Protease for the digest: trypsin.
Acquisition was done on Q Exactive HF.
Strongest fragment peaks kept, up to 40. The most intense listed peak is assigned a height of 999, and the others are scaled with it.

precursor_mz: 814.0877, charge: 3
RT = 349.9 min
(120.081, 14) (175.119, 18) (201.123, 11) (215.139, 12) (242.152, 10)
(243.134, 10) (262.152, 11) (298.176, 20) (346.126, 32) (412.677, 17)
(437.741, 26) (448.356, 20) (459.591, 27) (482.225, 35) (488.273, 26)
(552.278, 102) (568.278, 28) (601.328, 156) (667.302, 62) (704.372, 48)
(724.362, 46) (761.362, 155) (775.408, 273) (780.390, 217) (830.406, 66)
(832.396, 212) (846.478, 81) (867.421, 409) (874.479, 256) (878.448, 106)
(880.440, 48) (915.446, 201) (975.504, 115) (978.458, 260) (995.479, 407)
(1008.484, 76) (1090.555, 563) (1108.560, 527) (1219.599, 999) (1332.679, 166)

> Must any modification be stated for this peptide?
None to report.

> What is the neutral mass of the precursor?
The m/z less the proton mass (1.00728), all multiplied by 3, is 2439.241 Da.

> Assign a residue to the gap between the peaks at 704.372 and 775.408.
Difference 71.036, in line with alanine (A) (residue mass 71.037).

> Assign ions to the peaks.
- b2-NH3++, 120.081
- y1, 175.119
- int VT, 201.123
- int EI-CO, 215.139
- int LQ, 242.152
- int EI, 243.134
- b5-H2O++, 262.152
- int TDE, 346.126
- b8++, 437.741
- b9++, 488.273
- y4, 552.278
- y5, 667.302
- b6, 704.372
- y12-H2O++, 724.362
- b7, 775.408
- y6, 780.390
- a8, 846.478
- y7, 867.421
- b8, 874.479
- y8-NH3, 978.458
- y8, 995.479
- b10, 1090.555
- y9, 1108.560
- b11, 1219.599
- b12, 1332.679

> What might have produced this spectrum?
VRGEVYAVTDEILQSLDTFER, probability 0.99

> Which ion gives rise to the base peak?
You are looking at b11 at m/z 1219.599, which corresponds to the first 11 residues (VRGEVYAVTDE), charge 1+.

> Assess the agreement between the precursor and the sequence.
Theory gives m/z 814.0833; the error is then +5.4 ppm.

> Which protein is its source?
AIG2 family protein (BN1205_090300, B6KFI4, Toxoplasma gondii), residues 270 to 290.